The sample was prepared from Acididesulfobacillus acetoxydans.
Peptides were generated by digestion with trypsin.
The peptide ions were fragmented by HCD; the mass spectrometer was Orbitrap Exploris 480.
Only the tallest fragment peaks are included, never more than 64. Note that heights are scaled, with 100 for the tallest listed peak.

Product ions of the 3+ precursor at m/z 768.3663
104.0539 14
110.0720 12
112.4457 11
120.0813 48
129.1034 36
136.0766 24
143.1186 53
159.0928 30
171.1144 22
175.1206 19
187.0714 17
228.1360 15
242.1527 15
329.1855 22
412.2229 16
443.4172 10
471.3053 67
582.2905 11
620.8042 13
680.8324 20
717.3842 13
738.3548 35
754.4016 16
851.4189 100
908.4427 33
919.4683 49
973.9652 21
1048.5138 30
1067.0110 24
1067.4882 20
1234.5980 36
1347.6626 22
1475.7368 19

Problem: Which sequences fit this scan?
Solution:
1. GLGEMNPEQLWETTMDPAKR - 0.99

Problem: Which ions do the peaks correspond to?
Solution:
imm. M	104.0539
a2	143.1186
imm. W	159.0928
b2	171.1144
y1	175.1206
int. GE	187.0714
b3	228.1360
int. QL	242.1527
int. DPAK	412.2229
y4	471.3053
y6	717.3842
y14++	851.4189
y15++	908.4427
y8	919.4683
y16++	973.9652
y9	1048.5138
y18++	1067.0110
y10	1234.5980
y11	1347.6626
y12	1475.7368

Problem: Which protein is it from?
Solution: DNA gyrase subunit B (gyrB, A0A8S0WL58), residues 611 to 630.

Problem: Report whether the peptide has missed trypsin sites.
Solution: 1 left uncut: after K19.

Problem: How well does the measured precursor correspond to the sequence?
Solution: The expected m/z is 768.3647, making the error +2.1 ppm.